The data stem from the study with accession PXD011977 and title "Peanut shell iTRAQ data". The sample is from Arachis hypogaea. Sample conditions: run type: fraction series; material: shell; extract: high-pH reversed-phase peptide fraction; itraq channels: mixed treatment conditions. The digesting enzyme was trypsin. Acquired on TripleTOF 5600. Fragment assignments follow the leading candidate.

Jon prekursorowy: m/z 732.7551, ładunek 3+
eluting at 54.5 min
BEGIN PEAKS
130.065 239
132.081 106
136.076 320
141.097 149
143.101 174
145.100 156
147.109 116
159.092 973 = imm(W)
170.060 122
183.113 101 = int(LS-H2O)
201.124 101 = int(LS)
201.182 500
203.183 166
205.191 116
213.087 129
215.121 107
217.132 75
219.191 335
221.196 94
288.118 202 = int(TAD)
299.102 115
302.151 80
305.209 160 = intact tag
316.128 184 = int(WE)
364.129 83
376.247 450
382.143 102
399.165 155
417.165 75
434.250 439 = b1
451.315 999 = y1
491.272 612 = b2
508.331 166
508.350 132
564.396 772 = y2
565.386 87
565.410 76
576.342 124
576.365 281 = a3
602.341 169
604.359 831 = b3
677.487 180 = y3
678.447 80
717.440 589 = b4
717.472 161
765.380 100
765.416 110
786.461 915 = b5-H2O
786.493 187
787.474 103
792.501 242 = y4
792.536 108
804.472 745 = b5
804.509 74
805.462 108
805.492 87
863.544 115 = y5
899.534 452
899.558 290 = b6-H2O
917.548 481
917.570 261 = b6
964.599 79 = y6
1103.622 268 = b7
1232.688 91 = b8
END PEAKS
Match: [iTRAQ8plex]-EGILSIWETADIIK[iTRAQ8plex]
How sure: 99%
Competing matches: none
Monoisotopic mass: 2195.2663 Da
Mass error: -10.4 ppm
Neutral mass: 2195.243 Da
Residues the ladder does not order: none